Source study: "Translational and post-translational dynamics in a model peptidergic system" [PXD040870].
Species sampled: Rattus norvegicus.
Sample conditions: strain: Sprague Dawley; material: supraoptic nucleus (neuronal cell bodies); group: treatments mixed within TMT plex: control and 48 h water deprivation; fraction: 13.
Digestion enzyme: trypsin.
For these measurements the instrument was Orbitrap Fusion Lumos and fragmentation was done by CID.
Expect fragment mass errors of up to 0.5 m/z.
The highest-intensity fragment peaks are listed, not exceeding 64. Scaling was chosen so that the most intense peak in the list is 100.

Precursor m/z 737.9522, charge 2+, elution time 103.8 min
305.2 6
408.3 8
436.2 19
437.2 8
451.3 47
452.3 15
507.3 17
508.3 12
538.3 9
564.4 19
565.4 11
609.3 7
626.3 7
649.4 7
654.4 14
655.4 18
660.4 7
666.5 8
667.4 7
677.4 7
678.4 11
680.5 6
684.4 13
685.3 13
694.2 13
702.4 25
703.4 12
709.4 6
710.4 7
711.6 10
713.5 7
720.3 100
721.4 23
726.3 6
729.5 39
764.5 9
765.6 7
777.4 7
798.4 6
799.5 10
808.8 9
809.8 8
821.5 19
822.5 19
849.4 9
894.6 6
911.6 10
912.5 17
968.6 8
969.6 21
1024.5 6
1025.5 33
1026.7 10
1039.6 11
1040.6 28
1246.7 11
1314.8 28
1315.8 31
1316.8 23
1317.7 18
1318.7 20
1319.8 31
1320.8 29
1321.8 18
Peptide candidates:
1) [+304.2071]-MAFGSLLK[+304.2071] | 0.99
Chemical formula: C56[13C]14H117N11[15N]4O16S
Monoisotopic mass: 1473.8875 Da
Share of listed intensity explained: 24%
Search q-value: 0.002
Neutral mass: 1473.890 Da
Order taken from the database: none
Peak identities:
a1	408.3
b1	436.2
y1	451.3
y1 isotope	452.3
b2	507.3
y2	564.4
a3	626.3
b3	654.4
y3-NH3	660.4
y3	677.4
y4	764.5
b5	798.4
y5	821.5
b6-NH3	894.6
b6	911.6
y6	968.6
b7	1024.5
y7	1039.6